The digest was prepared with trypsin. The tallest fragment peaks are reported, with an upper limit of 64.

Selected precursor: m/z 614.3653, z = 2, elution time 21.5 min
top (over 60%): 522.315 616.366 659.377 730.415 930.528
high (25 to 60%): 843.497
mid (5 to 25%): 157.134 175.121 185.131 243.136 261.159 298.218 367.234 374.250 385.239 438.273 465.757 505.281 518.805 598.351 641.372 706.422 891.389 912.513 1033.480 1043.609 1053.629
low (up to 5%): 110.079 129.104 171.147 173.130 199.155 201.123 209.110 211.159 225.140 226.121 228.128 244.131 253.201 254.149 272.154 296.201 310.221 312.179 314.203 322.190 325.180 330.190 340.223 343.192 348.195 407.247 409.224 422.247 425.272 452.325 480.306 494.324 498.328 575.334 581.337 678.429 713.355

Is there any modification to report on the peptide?
None.

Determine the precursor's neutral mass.
1226.716 Da, where the mass equals 2 times (m/z − 1.00728).

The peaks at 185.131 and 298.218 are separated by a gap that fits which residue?
Observed difference: 113.087. Matching residue: leucine or isoleucine (L/I). Residue mass: 113.084.

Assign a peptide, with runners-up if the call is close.
1. ALISIAHPLHR | firm, 99%

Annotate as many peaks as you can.
157.13 → a2
173.13 → int IS-CO
175.12 → y1
185.13 → b2
201.12 → int IS
298.22 → b3
312.18 → y2
322.19 → int IAH
330.19 → y5++
367.23 → b4-H2O
385.24 → b4
422.25 → y7++
498.33 → b5
505.28 → y4-NH3
522.32 → y4
659.38 → y5
678.43 → a7
706.42 → b7
730.42 → y6
843.50 → y7
912.51 → y8-H2O
930.53 → y8
1043.61 → y9
1053.63 → b10

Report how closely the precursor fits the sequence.
The error is -7.1 ppm relative to the theoretical m/z of 614.3697.